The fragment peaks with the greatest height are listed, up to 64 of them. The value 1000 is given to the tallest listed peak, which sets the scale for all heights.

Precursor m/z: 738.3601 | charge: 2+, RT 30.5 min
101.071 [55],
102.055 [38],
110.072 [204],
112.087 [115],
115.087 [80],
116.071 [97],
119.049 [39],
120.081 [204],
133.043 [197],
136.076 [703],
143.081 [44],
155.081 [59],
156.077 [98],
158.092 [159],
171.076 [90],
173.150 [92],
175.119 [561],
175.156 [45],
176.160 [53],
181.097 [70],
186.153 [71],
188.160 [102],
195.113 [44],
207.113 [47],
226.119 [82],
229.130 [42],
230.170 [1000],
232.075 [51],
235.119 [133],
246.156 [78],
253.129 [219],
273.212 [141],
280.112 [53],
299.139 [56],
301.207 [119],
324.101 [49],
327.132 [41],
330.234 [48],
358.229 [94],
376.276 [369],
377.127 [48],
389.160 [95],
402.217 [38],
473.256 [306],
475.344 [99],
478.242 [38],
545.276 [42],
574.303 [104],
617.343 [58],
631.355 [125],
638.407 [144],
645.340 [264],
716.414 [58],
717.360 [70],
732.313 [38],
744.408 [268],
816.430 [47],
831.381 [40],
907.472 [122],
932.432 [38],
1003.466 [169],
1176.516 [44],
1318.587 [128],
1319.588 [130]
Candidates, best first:
1. [TMT6plex]-AGDTAVYYC[Carbamidomethyl]AR [very high, 99%]
Elemental formula: C61[13C]4H99N16[15N]O20S; Mass error: -1.4 ppm; Share of listed intensity explained: 60%; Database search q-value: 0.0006; From protein: Immunoglobulin heavy variable 3-13 (IGHV3-13, P01766); Organism: Homo sapiens; Observed mass: 1474.706 Da
Explained peaks:
175.12: y1
246.16: y2
732.31: y5
831.38: y6
1003.47: y8
301.21: b1
358.23: b2
473.26: b3
574.30: b4
645.34: b5
744.41: b6
907.47: b7
158.09: y1-NH3
229.13: y2-NH3
389.16: y3-NH3
273.21: a1
330.23: a2
617.34: a5
716.41: a6
232.08: int(C[Carbamidomethyl]A)
299.14: int(YY-CO)
324.10: int(YC[Carbamidomethyl])
327.13: int(YY)
112.09: imm(R-NH3)
133.04: imm(C(cam))
136.08: imm(Y)
230.17: cleaved tag

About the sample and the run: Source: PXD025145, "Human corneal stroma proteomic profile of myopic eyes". Derived from Homo sapiens. Cross-sectional case-control study comparing the corneal stroma proteome of eyes with low versus high myopia, using lenticules removed during small incision lenticule extraction surgery. Nine eyes per group were pooled into three mixtures per group, labelled with TMT and analysed together in one multiplex split into fractions; key proteins were validated by PRM. Recorded for this sample: run type: fraction series; material: corneal stroma tissue (surgical lenticule); clinical group: myopia; tmt channels: low myopia (3 pools) and high myopia (3 pools); fraction: fraction 2. The peptides come from proteins digested with trypsin. Spectra were recorded on Q Exactive using HCD fragmentation.